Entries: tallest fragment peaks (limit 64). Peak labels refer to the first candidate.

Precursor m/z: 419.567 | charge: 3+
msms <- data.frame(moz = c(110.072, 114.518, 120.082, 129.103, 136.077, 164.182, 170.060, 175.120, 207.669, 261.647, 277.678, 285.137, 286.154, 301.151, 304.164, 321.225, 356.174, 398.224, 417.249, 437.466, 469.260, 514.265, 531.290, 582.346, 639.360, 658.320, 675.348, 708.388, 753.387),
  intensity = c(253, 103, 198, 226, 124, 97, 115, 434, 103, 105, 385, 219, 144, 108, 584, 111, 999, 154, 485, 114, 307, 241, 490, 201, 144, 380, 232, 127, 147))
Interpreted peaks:
mz,ion
110.07,H immonium
120.08,F immonium
175.12,y1
285.14,int. FH
286.15,y2-H2O
301.15,y5-NH3^2
304.16,y2
356.17,b3
398.22,int. FHI
417.25,y3
469.26,b4
514.27,y4-NH3
531.29,y4
582.35,b5
639.36,b6
658.32,y6-NH3
675.35,y6
708.39,b7-H2O
ID: AFHIIGSNLER
Assignment confidence: very high
Modified residues: none; Formula: C56H89N17O16; Matched intensity: 78%; Backbone bonds with an ion: 8 of 10; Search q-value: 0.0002; Residues whose order the peaks leave open: A1-H3

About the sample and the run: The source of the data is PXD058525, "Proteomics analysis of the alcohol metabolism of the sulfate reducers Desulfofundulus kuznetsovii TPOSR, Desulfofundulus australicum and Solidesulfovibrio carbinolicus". Mid-exponential cells pelleted, sonicated, reduced (DTT), urea-denatured, acrylamide-alkylated, protein aggregation capture on magnetic beads, on-bead trypsin digestion, C8 cleanup; label-free nLC-MS/MS on Orbitrap Exploris 480. Peptides were produced with trypsin as the protease. The instrument in this experiment was Orbitrap Exploris 480; ions were fragmented by HCD.